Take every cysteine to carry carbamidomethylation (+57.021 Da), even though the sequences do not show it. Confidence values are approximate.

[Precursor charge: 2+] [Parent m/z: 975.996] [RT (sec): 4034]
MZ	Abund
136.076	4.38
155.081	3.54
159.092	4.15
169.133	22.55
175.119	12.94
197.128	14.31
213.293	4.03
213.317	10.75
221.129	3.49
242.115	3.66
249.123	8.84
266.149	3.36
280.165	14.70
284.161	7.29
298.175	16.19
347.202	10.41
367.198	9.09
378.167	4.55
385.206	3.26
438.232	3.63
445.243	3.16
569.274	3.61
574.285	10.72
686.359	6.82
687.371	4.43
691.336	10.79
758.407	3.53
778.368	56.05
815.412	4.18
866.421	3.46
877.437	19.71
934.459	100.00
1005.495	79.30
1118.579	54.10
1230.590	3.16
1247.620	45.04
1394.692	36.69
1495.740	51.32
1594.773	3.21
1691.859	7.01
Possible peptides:
1) ATSPVTFELAGVSTNEATR 99%
Mods: none; Share of listed intensity explained: 91%; Bonds covered: 12 of 18; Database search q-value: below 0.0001; Organism: Dreissena polymorpha; Residues the ladder does not order: A1-S3, P4-V5, T14-E16, A17-T18
Annotated peaks:
b2-H2O: 155.081
int. PV-CO: 169.133
y1: 175.119
int. PV: 197.128
int. TF-CO: 221.129
b3-H2O: 242.115
int. TF: 249.123
int. SPV-H2O: 266.149
int. PVT-H2O: 280.165
int. SPV: 284.161
int. PVT: 298.175
y3: 347.202
int. TFE: 378.167
int. TSPV: 385.206
b5-H2O: 438.232
int. PVTF: 445.243
int. PVTFE: 574.285
int. PVTFEL: 687.371
y6: 691.336
y7: 778.368
y8: 877.437
y9: 934.459
y10: 1005.495
y11: 1118.579
y12-NH3: 1230.590
y12: 1247.620
y13: 1394.692
y14: 1495.740
y16: 1691.859

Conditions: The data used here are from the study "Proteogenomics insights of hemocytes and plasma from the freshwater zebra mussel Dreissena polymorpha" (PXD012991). Sample origin: Dreissena polymorpha. The protein sample was treated with trypsin for digestion. Spectrometer: Q Exactive.